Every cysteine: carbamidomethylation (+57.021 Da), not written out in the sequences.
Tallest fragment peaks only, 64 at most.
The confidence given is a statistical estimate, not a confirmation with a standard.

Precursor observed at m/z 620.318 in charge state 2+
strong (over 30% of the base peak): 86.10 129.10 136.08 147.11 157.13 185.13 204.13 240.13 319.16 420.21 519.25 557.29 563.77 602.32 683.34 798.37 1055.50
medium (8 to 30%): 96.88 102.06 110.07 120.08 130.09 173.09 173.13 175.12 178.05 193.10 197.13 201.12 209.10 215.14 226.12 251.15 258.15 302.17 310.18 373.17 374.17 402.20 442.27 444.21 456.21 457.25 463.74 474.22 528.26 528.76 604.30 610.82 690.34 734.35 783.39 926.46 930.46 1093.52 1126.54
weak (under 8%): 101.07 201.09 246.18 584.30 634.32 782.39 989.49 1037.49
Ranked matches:
* LAEKDPEFYK, 99%
Modifications: none | Calculated mass: 1238.6183 Da | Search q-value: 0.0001 | Taxon: Saccharomyces cerevisiae | Order not fixed by the main ion series: P6-E7
Fragment ions: 683.34 y5; 86.10 imm. L/I; 129.10 y1-H2O; 185.13 b2; 147.11 y1; 563.77 y9 2+; 136.08 imm. Y; 157.13 a2; 557.29 b5; 798.37 y6; 319.16 b6-NH3 2+; 519.25 y8-H2O 2+; 1055.50 y8; 240.13 internal EK-H2O; 926.46 y7; 310.18 y2; 930.46 b8; 130.09 y1-NH3; 457.25 y3; 102.06 imm. E; 120.08 imm. F; 463.74 y7 2+; 374.17 internal PEF; 783.39 b7; 528.76 y8 2+ isotope; 528.26 y8 2+; 1126.54 y9; 258.15 internal EK; 1093.52 b9; 373.17 internal EKD; 444.21 internal AEKD; 173.09 internal AE-CO; 442.27 b4; 1037.49 y8-H2O; 201.09 internal AE

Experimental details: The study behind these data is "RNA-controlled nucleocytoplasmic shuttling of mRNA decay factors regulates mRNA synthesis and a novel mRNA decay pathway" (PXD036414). The biological material was derived from Saccharomyces cerevisiae. Conditions of this sample: treatment: anti-FLAG pull-down (bait Xrn1-FLAG); extract: SDS-PAGE in-gel tryptic digest. Digested with trypsin. The peptide ions were fragmented by HCD; the mass spectrometer was Q Exactive.